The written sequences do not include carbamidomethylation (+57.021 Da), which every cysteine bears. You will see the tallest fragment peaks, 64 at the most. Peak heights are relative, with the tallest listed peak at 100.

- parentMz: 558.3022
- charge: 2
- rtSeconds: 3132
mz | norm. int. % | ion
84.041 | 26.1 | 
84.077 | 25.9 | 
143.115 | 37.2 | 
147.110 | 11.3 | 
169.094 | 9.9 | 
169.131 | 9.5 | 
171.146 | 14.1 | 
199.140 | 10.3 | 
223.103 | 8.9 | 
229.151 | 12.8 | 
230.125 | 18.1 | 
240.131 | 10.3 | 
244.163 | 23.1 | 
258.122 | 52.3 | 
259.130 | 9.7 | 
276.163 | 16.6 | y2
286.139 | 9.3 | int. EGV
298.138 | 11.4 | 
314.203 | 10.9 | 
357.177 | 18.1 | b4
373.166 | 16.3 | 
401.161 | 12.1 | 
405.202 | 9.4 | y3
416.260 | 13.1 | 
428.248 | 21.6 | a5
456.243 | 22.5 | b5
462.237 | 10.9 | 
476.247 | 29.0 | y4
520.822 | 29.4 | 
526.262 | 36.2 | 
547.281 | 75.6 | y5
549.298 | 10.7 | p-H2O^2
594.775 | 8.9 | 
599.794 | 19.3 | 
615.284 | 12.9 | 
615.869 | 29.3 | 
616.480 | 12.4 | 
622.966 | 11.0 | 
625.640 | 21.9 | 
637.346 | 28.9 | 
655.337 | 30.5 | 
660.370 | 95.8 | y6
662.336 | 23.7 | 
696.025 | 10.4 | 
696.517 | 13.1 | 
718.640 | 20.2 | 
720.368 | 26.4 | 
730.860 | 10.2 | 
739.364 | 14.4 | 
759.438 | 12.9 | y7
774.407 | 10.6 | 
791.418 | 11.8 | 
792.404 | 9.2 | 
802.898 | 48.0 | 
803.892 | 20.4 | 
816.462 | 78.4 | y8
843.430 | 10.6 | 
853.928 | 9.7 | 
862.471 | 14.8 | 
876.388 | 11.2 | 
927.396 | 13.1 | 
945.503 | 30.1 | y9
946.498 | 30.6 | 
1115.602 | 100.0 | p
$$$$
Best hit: GLEGVLAAETR (fairly high, 90%)
Modifications: none | Molecular formula: C47H82N14O17 | Calculated monoisotopic mass: 1114.5982 Da | Error: -7.5 ppm | Matched intensity: 37% | Backbone bonds with an ion: 8 of 10 | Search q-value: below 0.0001 | Stretches of unproven order: G1-L2, T10-R11

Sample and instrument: The biological material was derived from Cuniculiplasma divulgatum. Sample details: strain: S5 (JCM 30642T); material: cells; medium: modified DSMZ medium 88. Proteins were proteolysed with trypsin.